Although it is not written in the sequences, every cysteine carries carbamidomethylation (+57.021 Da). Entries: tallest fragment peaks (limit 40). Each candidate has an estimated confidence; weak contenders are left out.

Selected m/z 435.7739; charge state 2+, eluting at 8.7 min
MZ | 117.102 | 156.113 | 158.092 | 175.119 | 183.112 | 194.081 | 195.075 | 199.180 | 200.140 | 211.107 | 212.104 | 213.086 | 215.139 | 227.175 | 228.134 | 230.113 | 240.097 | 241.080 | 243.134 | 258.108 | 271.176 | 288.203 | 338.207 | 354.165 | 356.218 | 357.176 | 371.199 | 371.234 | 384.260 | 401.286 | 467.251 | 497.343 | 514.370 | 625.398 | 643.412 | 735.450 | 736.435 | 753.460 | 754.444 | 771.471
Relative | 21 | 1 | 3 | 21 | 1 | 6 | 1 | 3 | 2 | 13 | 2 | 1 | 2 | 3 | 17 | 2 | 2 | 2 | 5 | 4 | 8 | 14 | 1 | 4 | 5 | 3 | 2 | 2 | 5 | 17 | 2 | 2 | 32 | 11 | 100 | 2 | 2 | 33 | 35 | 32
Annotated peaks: y5+ at 643.41 | y6-NH3+ at 754.44 | y6-H2O+ at 753.46 | y4+ at 514.37 | y6+ at 771.47 | y1+ at 175.12 | y3+ at 401.29 | b2+ at 228.13 | y2+ at 288.20 | b2-NH3+ at 211.11 | y5-H2O+ at 625.40 | y2-NH3+ at 271.18 | internal-ELL at 356.22 | internal-EL at 243.13 | y3-NH3+ at 384.26 | internal-QE at 258.11 | internal-LL at 227.18 | b3+ at 357.18 | y1-NH3+ at 158.09 | internal-LL-CO at 199.18 | internal-QE-H2O at 240.10 | a2+ at 200.14 | internal-EL-CO at 215.14 | internal-QE-CO at 230.11 | y4-NH3+ at 497.34 | internal-ELL-H2O at 338.21
Hits:
1. VQELLLR: almost certain
Modifications: none
Elemental formula: C39H71N11O11
Explained intensity: 88%
Bond coverage: 6 of 6
Neutral mass: 869.533 Da
Order not fixed by the main ion series: none

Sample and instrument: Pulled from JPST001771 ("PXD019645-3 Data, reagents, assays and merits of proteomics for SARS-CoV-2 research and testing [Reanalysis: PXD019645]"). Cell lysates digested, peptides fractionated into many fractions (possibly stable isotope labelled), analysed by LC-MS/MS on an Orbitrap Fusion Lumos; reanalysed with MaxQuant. The sample: material: cells. Digested with trypsin. MS instrument: Orbitrap Fusion Lumos.